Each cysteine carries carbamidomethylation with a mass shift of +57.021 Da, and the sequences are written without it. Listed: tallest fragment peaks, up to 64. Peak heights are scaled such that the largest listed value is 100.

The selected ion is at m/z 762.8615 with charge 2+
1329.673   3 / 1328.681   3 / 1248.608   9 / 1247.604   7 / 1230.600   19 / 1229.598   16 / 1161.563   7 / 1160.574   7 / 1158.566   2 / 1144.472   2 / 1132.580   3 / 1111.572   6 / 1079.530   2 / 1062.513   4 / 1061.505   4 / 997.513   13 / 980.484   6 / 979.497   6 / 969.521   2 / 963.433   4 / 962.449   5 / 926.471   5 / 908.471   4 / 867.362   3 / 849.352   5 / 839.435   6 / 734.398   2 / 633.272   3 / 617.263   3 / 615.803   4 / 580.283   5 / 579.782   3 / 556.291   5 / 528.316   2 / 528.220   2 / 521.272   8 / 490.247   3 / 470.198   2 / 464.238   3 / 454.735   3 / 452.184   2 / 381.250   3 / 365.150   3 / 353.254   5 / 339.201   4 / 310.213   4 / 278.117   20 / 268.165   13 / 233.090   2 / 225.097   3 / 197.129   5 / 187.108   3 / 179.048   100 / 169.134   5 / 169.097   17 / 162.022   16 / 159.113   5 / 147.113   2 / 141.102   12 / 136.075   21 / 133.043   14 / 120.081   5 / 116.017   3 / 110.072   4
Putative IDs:
  APVIFSHSSAYSVC 0.99
Mods: only the fixed ones; Mass error: +0.4 ppm; Matched intensity: 74%; Backbone bonds with an ion: 10 of 13; Source protein: Dipeptidase 1 (DPEP1, P16444); Location: 229-242; Protein's organism: Homo sapiens; Measured neutral mass: 1523.708 Da; Specificity: one end was not made by the enzyme
Fragment ions: H immonium = 110.072; F immonium = 120.081; C(cam) immonium = 133.043; Y immonium = 136.075; a2 = 141.102; SV-CO internal = 159.113; b2 = 169.097; PV-CO internal = 169.134; y1 = 179.048; SV internal = 187.108; PV internal = 197.129; SH internal = 225.097; b3 = 268.165; y2 = 278.117; PVI internal = 310.213; a4 = 353.254; y3 = 365.150; b4 = 381.250; b9-H2O^2 = 454.735; b5 = 528.316; b7-H2O = 734.398; b8 = 839.435; b9-H2O = 908.471; b9 = 926.471; a10 = 969.521; b10-H2O = 979.497; b10 = 997.513; a11 = 1132.580; y10 = 1144.472; b11 = 1160.574; b12-H2O = 1229.598; b12-H2O M+1 = 1230.600; b12 = 1247.604; b12 M+1 = 1248.608

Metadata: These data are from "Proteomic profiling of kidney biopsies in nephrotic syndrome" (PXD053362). Taxonomy: Homo sapiens. Kidney biopsies from children and adults with idiopathic nephrotic syndrome, classified as minimal change disease or focal segmental glomerulosclerosis across three age groups, were laser-microdissected into glomeruli and tubulointerstitium and analysed by label-free proteomics. The aim was to find proteomic patterns related to histological pattern and age. Recorded for this sample: material: laser-microdissected kidney biopsy tissue (FFPE); clinical group: idiopathic nephrotic syndrome. Proteolysis was carried out with trypsin. The spectra come from Orbitrap Exploris 480, and fragmentation was by HCD.